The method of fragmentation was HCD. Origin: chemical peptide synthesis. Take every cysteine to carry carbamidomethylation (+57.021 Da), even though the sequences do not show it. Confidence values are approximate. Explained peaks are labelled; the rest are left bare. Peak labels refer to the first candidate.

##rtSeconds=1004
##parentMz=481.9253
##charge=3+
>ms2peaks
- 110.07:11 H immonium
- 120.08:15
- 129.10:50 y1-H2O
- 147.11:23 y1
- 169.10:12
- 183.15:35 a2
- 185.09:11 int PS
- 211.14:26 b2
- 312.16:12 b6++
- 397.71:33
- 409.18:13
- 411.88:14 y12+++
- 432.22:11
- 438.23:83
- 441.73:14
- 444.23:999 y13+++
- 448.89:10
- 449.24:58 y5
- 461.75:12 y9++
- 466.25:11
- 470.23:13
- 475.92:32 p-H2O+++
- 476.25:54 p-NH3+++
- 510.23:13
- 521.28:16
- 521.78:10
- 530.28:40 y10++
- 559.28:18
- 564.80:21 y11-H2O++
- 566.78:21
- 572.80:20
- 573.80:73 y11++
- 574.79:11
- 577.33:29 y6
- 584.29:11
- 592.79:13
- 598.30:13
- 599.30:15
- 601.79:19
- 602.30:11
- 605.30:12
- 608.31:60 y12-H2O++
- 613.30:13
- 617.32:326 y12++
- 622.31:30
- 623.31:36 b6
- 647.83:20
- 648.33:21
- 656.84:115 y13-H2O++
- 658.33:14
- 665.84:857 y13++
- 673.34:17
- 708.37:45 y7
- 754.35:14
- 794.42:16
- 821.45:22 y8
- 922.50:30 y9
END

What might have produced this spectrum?
IPSSHTLMKGGSTK - almost certain